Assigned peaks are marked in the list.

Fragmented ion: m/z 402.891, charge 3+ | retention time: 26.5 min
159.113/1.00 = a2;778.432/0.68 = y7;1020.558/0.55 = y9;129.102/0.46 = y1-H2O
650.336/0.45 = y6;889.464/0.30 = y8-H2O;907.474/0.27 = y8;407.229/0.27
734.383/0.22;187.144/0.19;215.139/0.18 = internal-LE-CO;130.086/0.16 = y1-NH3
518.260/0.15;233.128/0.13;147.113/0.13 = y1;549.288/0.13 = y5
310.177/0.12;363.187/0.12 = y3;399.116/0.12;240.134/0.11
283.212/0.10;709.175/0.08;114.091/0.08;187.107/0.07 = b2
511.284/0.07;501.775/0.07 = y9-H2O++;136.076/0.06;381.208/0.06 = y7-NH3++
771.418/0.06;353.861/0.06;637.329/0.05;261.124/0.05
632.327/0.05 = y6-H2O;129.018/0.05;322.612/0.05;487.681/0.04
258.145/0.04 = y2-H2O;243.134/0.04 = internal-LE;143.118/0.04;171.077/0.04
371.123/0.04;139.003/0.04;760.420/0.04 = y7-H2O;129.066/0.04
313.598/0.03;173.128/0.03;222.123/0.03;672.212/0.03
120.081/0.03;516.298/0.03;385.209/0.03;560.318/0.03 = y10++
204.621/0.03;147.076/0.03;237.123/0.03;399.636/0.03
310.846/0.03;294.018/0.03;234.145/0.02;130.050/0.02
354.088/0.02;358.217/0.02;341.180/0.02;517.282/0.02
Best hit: SVLEKTSVSEK
Probability correct: 99%
Modified residues: none | Formula: C51H91N13O20 | Intensity explained: 63% | Bonds covered: 8 of 10 | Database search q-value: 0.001 | Protein match: Ladinin-1 (LAD1, O00515) | Protein positions: 231-241 | Protein's organism: Homo sapiens

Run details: Sample from Homo sapiens. Sample conditions: material: primary tumor tissue (colon); clinical group: colorectal adenocarcinoma; extract: HLA class I peptides (W6/32 immunoprecipitation). No protease step here; the peptides were measured undigested. Measured on Orbitrap Ascend.